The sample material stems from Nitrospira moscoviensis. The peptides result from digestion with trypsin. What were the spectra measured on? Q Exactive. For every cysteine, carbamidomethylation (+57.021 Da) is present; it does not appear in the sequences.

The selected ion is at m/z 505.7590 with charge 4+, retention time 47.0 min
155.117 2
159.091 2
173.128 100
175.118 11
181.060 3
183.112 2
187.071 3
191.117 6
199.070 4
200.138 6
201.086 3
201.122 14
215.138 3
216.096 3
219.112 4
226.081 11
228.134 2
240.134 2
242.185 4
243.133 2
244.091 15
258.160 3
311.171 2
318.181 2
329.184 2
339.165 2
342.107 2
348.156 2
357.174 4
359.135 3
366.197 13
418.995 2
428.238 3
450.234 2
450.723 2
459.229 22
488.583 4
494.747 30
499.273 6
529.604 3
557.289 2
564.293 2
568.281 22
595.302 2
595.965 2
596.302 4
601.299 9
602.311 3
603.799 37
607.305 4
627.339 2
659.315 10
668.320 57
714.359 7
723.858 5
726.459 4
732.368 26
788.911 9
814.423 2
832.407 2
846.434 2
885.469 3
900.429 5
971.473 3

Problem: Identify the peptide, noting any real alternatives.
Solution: SLENLKEAFAGESQANRR 0.99

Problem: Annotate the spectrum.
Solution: 173.128 a2; 175.118 y1; 183.112 b2-18; 187.071 GE internal; 191.117 AF-28 internal; 200.138 NL-28 internal; 201.086 EA internal; 201.122 b2; 215.138 LE-28 internal; 216.096 SQ internal; 219.112 AF internal; 226.081 EN-18 internal; 228.134 NL internal; 242.185 LK internal; 243.133 LE internal; 244.091 EN internal; 339.165 LEN-18 internal; 348.156 EAF internal; 357.174 LEN internal; 366.197 y6(2+); 428.238 y3-17; 459.229 y8(2+); 488.583 y13(3+); 494.747 y9(2+); 499.273 y4-17; 557.289 b5; 564.293 y15(3+); 568.281 y10(2+); 603.799 y11(2+); 607.305 y16(3+); 659.315 y12-18(2+); 668.320 y12(2+); 714.359 y6-17; 723.858 y13-17(2+); 732.368 y13(2+); 788.911 y14(2+); 814.423 b7; 885.469 b8; 900.429 y8-17

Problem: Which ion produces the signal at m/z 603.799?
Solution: m/z 603.799 represents y11(2+), namely the last 11 residues (AFAGESQANRR), charge 2+.

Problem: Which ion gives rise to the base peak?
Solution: m/z 173.128: a2, the first 2 residues (SL), charge 1+, minus CO.

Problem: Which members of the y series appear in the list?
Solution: y1, y6, y8, y9, y10, y11, y12, y13, y14, y15 and y16.